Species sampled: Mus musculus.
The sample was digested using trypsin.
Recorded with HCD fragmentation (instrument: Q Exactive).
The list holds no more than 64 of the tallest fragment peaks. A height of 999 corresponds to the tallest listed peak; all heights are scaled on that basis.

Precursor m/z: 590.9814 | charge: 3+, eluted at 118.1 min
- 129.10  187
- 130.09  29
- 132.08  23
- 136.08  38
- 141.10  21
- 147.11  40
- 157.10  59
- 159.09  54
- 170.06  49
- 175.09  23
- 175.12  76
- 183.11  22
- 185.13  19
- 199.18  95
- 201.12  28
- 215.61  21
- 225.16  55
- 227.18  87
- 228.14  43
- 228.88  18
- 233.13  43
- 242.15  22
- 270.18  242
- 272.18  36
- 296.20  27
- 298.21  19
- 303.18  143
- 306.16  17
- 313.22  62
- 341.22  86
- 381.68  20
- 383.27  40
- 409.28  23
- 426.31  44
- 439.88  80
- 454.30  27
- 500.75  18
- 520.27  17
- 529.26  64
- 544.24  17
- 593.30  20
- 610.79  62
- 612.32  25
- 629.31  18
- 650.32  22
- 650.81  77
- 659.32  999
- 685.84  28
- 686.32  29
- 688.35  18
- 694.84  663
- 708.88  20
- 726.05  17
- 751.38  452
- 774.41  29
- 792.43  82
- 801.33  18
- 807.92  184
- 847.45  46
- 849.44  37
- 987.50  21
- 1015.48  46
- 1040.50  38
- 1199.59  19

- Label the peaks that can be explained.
  175.12 = y1 +R, 303.18 = y2 +Q, 500.75 = y7 2+, 529.26 = y8 2+ +G, 610.79 = y9 2+ +Y, 659.32 = y10 2+ +P, 694.84 = y11 2+ +A, 751.38 = y12 2+ +L, 807.92 = y13 2+ +I, 157.10 = b2 +GV, 270.18 = b3 +I, 383.27 = b4 +L, 454.30 = b5 +A, 1040.50 = y8-NH3, 650.32 = y10-H2O 2+, 650.81 = y10-NH3 2+, 685.84 = y11-H2O 2+, 686.32 = y11-NH3 2+, 129.10 = a2, 426.31 = a5, 185.13 = internal LA, 199.18 = internal IL-CO, 227.18 = internal IL, 298.21 = internal ILA, 544.24 = internal PYGPE, 136.08 = Imm-Y, 159.09 = Imm-W

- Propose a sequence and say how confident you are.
  GVILAPYGPEWREQR [99%]

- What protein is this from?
  Cytochrome P450 2D26 (Cyp2d26, Q8CIM7), residues 121 to 135.

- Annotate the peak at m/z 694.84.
  m/z: 694.84 | Ion: y11 2+ | Description: the last 11 residues (APYGPEWREQR), charge 2+

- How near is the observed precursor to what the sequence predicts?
  Calculated m/z 590.9810 implies an error of +0.6 ppm.

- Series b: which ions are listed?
  b2, b3, b4 and b5.